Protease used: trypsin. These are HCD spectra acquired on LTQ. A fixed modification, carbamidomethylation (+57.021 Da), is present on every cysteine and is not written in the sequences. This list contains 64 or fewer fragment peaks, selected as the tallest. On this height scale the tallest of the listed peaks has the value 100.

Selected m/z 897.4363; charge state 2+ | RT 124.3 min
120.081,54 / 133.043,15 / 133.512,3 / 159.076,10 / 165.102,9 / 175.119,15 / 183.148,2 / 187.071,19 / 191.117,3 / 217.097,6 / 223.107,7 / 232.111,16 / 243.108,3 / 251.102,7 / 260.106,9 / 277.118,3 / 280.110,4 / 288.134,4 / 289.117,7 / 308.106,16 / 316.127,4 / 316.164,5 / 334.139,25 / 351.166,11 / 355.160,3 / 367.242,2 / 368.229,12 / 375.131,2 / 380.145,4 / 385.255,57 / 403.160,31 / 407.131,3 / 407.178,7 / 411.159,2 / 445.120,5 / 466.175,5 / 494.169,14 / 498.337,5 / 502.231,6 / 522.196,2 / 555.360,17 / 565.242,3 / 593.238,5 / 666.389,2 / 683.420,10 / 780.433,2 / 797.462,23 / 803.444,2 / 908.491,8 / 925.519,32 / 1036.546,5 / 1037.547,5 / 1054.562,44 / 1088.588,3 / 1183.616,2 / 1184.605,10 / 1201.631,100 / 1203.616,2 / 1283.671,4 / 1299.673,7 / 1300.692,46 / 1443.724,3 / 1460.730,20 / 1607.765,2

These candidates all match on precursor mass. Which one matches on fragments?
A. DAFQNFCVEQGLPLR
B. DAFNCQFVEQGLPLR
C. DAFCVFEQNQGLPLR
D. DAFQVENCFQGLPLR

C, DAFCVFEQNQGLPLR.

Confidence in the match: 0.99
Annotated peaks:
y_10: 1201.63
y_3: 385.26
imm(F): 120.08
y_11: 1300.69
y_9: 1054.56
y_8: 925.52
b_3: 334.14
y_7: 797.46
y_12: 1460.73
b_2: 187.07
y_5: 555.36
CV-28 internal: 232.11
FC internal: 308.11
y_1: 175.12
imm(C(cam)): 133.04
b_4: 494.17
y_3-17: 368.23
y_6: 683.42
a_2: 159.08
y_10-17: 1184.61
CV internal: 260.11
y_8-17: 908.49
b_5: 593.24
a_4: 466.18
y_9-18 13C: 1037.55
y_4: 498.34
y_9-18: 1036.55
FC-28 internal: 280.11
y_11-17: 1283.67
b_3-18: 316.13
FE internal: 277.12
QN internal: 243.11
a_5: 565.24
y_10-18: 1183.62
y_6-17: 666.39
y_3-18: 367.24
y_7-17: 780.43